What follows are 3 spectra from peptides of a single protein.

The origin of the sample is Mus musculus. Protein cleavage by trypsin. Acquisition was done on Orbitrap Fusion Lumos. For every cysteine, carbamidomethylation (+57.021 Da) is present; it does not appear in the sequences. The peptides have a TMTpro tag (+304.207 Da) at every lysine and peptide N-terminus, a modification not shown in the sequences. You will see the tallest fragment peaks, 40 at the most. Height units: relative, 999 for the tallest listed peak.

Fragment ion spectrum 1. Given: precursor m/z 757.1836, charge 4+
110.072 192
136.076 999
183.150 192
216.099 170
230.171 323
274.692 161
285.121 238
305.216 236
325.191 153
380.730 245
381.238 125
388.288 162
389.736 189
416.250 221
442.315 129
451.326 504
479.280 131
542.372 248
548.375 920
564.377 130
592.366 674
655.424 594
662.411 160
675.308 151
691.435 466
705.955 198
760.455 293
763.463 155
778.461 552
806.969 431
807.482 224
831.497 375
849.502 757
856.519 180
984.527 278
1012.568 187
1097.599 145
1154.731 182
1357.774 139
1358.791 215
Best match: SSLVSAYSQSVSDTPESIKK
Conf.: secure, 99%
Also possible: none close
Peak labels: 136.076: immonium Y | 849.502: b6 | 592.366: b3 | 655.424: y6^2 | 778.461: b5 | 451.326: y1 | 691.435: b4 | 806.969: y9^2 | 831.497: b6-H2O | 760.455: b5-H2O | 542.372: y4^2 | 305.216: intact tag | 705.955: y7^2 | 1012.568: b7 | 856.519: y10^2 | 216.099: internal SQ | 763.463: y8^2 | 479.280: b2 | 564.377: a3 | 442.315: y2^2

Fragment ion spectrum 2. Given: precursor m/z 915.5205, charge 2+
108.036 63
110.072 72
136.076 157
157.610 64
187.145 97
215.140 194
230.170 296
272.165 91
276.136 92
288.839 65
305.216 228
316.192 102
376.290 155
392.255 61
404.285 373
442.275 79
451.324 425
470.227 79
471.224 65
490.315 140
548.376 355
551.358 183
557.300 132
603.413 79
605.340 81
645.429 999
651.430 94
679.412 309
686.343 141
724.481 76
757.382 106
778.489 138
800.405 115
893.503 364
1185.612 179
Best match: VFQVDYEPPK
Conf.: secure, 99%
Also possible: none close
Peak labels: 645.429: y3 | 451.324: y1 | 404.285: b1 | 893.503: b5 | 548.376: y2 | 679.412: b3 | 305.216: intact tag | 551.358: b2 | 1185.612: b7 | 136.076: immonium Y | 376.290: a1 | 778.489: b4 | 651.430: a3 | 276.136: internal FQ

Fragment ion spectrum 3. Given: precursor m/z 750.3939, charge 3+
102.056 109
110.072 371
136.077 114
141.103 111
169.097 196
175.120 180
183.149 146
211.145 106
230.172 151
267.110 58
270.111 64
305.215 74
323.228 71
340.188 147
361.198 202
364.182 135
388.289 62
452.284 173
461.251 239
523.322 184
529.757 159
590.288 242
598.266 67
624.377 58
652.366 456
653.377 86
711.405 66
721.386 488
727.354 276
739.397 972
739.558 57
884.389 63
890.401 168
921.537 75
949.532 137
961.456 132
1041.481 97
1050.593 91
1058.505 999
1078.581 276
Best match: FAESPLEIPAYHEGASAR
Conf.: secure, 99%
Also possible: none close
Peak labels: 1058.505: y10 | 739.397: b4 | 721.386: b4-H2O | 652.366: b3 | 110.072: immonium H | 1078.581: b7 | 727.354: y7 | 590.288: y6 | 461.251: y5 | 169.097: internal PA | 523.322: b2 | 175.120: y1 | 452.284: b1 | 890.401: y8 | 529.757: y10^2 | 340.188: internal PLE | 183.149: internal PL-CO | 949.532: b6 | 364.182: y7^2 | 961.456: y9 | 136.077: immonium Y | 141.103: internal PA-CO | 102.056: immonium E | 211.145: internal PL | 1041.481: y10-NH3 | 921.537: a6 | 305.215: intact tag | 598.266: internal PAYHE | 711.405: a4 | 267.110: internal HE | 624.377: a3

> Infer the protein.
Double zinc ribbon and ankyrin repeat-containing protein 1 (Dzank1, Q8C008).

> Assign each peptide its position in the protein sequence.
VFQVDYEPPK (99-108), FAESPLEIPAYHEGASAR (176-193), SSLVSAYSQSVSDTPESIKK (593-612).

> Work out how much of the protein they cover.
6% (48 of 778 residues).